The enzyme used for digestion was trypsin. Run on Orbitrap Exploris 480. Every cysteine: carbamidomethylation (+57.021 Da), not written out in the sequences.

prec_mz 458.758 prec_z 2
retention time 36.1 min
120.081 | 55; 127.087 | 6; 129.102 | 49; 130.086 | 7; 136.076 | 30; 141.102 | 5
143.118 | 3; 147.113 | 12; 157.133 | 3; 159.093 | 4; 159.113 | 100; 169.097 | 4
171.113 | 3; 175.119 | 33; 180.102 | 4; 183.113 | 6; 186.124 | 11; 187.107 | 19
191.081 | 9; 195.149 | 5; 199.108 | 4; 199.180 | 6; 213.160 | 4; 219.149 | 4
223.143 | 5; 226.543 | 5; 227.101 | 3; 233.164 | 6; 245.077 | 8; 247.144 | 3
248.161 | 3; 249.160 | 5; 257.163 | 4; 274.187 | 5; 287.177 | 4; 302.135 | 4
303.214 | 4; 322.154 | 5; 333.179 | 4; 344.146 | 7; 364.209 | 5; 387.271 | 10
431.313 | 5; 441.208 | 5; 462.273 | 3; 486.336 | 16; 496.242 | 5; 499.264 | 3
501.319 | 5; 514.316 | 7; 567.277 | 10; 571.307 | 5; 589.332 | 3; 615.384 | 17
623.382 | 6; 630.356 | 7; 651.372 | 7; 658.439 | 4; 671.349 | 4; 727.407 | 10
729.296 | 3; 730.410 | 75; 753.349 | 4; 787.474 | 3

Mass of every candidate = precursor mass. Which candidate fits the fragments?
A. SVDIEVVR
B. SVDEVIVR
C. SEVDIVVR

B
The counts of b and y ions that match are 6 for A, 8 for B and 3 for C.

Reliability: 0.99
What each peak is:
- a2, 159.11
- b2-H2O, 169.10
- y1, 175.12
- b2, 187.11
- int. VI, 213.16
- int. DE, 245.08
- y2-NH3, 257.16
- y2, 274.19
- b3, 302.14
- int. VDE, 344.15
- y3, 387.27
- y4, 486.34
- y5, 615.38
- y6, 730.41